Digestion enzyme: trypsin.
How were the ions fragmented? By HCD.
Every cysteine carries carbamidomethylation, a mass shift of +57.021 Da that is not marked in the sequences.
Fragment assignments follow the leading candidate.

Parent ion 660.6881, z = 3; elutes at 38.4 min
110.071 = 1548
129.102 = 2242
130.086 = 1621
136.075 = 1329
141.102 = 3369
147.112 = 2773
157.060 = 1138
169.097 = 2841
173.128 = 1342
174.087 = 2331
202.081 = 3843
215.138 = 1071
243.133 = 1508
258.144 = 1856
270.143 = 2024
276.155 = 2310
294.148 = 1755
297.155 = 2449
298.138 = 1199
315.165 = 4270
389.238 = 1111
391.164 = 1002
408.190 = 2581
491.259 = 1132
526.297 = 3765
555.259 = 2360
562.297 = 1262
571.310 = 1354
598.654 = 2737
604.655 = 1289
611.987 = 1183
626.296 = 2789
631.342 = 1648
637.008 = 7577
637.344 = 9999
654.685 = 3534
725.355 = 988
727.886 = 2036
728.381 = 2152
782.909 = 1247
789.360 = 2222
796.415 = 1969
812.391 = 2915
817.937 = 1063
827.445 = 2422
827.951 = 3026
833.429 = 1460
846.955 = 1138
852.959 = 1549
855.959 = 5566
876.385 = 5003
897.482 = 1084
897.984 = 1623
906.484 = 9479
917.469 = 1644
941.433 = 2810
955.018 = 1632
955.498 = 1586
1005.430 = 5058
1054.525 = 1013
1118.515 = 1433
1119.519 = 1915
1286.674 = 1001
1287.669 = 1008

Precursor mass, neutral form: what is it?
Neutral mass: 1979.042 Da; formula: (m/z − 1.00728) × 3.

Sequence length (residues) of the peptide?
It has 17 residues.

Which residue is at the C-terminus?
Lysine, written K.

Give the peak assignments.
- 110.071: immonium H
- 129.102: y1-H2O
- 130.086: y1-NH3
- 141.102: a2
- 147.112: y1
- 169.097: b2
- 258.144: y2-H2O
- 270.143: b3
- 276.155: y2
- 389.238: y3
- 526.297: y4
- 604.655: y15^3
- 637.008: y16^3
- 637.344: y16^3 13C
- 654.685: prec-H2O^3
- 727.886: b13^2
- 796.415: b14^2
- 827.445: y13^2
- 827.951: y13^2 13C
- 846.955: y14-H2O^2
- 852.959: b15^2
- 855.959: y14^2
- 897.482: y15-H2O^2
- 897.984: y15-H2O^2 13C
- 906.484: y15^2
- 917.469: b16^2
- 955.018: y16^2

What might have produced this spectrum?
1. APTGPFKREELLDHLEK [99%]